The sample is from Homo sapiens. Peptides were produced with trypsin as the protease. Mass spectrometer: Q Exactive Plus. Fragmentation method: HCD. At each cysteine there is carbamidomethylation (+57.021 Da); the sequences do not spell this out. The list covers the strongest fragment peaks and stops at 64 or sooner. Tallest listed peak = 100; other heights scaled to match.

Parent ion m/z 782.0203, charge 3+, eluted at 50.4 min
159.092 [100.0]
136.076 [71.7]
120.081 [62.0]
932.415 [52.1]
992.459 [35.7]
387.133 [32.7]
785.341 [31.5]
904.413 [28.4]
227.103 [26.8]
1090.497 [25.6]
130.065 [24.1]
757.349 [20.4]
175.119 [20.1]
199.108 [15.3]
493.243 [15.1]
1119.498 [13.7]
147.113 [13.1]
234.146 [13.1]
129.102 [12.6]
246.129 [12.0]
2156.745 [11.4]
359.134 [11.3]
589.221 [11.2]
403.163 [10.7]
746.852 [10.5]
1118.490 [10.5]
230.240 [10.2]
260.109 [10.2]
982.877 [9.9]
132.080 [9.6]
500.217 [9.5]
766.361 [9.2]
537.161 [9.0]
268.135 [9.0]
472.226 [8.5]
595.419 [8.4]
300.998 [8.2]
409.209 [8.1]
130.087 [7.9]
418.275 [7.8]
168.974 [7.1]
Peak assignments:
159.092 → immonium W
136.076 → immonium Y
120.081 → immonium F
932.415 → b8+
992.459 → y8+
387.133 → internal-PEC
785.341 → b7+
904.413 → a8+
227.103 → internal-PE
1090.497 → a9+
757.349 → a7+
199.108 → internal-PE-CO
493.243 → y4+
1119.498 → b9+ isotope
147.113 → y1+
234.146 → y2+
129.102 → y1-H2O+
589.221 → b5+
403.163 → internal-ECL
1118.490 → b9+
500.217 → internal-PECL
766.361 → y6+
130.087 → y1-NH3+
Top hit: DDRDSPVFWYAPECLMQSK (confidence 99%)
PTMs: only the fixed ones
Mass error: +3.9 ppm
Backbone bonds with an ion: 9 of 18
Protein: Tyrosine-protein kinase JAK1 (JAK1, P23458)
Position in protein: 1039-1057
Residues whose order the peaks leave open: D1-S5, P6-V7, Y10-A11, P12-E13, C14-L15, M16-Q17